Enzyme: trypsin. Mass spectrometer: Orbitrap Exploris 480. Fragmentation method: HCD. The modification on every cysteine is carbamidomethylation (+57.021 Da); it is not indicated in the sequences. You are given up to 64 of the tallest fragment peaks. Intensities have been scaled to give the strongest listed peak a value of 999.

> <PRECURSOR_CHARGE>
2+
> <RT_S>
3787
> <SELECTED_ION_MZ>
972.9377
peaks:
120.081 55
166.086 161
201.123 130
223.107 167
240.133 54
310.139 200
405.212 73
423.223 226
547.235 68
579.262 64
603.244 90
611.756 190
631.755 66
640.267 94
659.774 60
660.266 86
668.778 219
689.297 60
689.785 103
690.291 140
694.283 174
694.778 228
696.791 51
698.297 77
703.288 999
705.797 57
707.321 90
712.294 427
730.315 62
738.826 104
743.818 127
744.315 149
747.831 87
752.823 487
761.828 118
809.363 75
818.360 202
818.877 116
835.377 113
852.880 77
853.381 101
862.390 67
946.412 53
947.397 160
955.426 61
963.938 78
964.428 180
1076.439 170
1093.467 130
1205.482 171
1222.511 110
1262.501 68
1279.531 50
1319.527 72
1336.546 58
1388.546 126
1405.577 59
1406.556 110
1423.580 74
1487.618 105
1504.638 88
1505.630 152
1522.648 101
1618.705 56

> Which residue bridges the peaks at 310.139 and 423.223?
The two peaks differ by 113.084; this matches leucine or isoleucine (L/I), residue mass 113.084.

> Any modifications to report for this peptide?
No, none to report.

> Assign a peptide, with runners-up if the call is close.
#1 QGQHQQQEEEGGSVLSGF [secure]

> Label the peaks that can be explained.
166.09 y1
223.11 y2
310.14 y3
423.22 y4
579.26 b5
707.32 b6
835.38 b7
964.43 b8
1093.47 b9
547.24 b9++
1222.51 b10
611.76 b10++
1279.53 b11
640.27 b11++
1336.55 b12
668.78 b12++
1423.58 b13
712.29 b13++
1522.65 b14
761.83 b14++
405.21 y4-H2O
690.29 b6-NH3
946.41 b8-H2O
947.40 b8-NH3
1076.44 b9-NH3
1205.48 b10-NH3
603.24 b10-NH3++
1262.50 b11-NH3
631.76 b11-NH3++
1319.53 b12-NH3
659.77 b12-H2O++
660.27 b12-NH3++
1405.58 b13-H2O
1406.56 b13-NH3
703.29 b13-H2O++
1504.64 b14-H2O
1505.63 b14-NH3
752.82 b14-H2O++
1618.71 b15-NH3
809.36 b15-H2O++
852.88 b16-H2O++
963.94 parent-H2O++
201.12 int LS
120.08 immonium F
853.38 b16-H2O++ isotope

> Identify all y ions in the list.
y1, y2, y3 and y4.

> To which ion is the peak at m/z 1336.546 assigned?
The ion b12 gives the peak at m/z 1336.546; it corresponds to the first 12 residues (QGQHQQQEEEGG), charge 1+.

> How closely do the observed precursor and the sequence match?
Taking 972.9377 as the calculated m/z, the error equals -0.1 ppm.

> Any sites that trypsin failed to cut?
Zero.